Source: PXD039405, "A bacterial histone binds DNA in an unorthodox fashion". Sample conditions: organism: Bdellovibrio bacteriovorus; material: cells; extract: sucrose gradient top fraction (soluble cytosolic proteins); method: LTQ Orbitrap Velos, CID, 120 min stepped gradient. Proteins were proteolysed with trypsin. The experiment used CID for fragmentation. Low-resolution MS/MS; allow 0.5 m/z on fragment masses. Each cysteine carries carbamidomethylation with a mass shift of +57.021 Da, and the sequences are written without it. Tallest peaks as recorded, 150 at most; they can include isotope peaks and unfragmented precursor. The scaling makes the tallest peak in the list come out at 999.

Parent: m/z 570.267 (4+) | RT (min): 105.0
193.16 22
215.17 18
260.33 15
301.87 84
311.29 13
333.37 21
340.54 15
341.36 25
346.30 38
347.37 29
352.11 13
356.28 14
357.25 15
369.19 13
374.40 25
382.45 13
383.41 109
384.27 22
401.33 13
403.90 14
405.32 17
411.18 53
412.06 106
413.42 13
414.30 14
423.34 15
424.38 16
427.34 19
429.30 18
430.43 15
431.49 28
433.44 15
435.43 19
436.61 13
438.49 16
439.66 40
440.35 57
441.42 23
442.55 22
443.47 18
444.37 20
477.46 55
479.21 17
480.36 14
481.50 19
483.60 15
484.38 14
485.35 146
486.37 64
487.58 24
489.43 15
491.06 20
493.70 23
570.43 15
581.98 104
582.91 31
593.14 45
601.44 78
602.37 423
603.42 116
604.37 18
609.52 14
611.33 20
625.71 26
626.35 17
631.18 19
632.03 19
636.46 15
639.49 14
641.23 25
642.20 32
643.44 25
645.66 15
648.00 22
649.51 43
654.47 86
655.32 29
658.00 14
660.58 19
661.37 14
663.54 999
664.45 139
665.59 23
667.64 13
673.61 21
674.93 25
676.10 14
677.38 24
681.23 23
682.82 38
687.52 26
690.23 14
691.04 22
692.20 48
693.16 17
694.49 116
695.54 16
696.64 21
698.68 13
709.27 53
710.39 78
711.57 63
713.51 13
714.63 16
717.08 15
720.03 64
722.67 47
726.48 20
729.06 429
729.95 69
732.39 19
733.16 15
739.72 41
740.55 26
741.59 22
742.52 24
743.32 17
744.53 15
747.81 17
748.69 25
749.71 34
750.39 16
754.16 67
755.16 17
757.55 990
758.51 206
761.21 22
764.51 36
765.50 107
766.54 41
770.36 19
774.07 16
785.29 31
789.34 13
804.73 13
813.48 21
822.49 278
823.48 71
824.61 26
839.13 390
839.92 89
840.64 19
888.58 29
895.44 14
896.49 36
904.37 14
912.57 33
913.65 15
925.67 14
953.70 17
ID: KDERLDM[Oxidation]EEYMGYVENLK
Estimated probability: 0.85
Could also be: KDERLDMEEYM[Oxidation]GYVENLK, probability 0.15
PTMs: oxidation on M7 | Chemical formula: C97H152N24O35S2 | Intensity explained: 55% | Bonds covered: 5 of 17 | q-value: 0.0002 | From protein: HEPN domain-containing protein (B9G79_14565, A0A1Z3NB55) | Organism: Bdellovibrio bacteriovorus | Precursor neutral mass: 2277.039 Da | Residues whose order the peaks leave open: K1-E9, V14-K18
Fragment matches, taking the likeliest candidate:
| m/z | ion |
|---|---|
| 663.54 | b10^2 |
| 757.55 | b12^2 or b6 |
| 729.06 | b11^2 |
| 602.37 | y5 |
| 839.13 | b13^2 |
| 822.49 | y7 |
| 485.35 | y4-18 |
| 603.42 | y5 iso1 |
| 383.41 | y6^2 |
| 765.50 | y6 |
| 412.06 | y7^2 |
| 581.98 | b9^2 |
| 654.47 | b10-18^2 |
| 301.87 | y5^2 |
| 823.48 | y7 iso1 |
| 486.37 | y4-18 iso1 |
| 766.54 | y6 iso1 |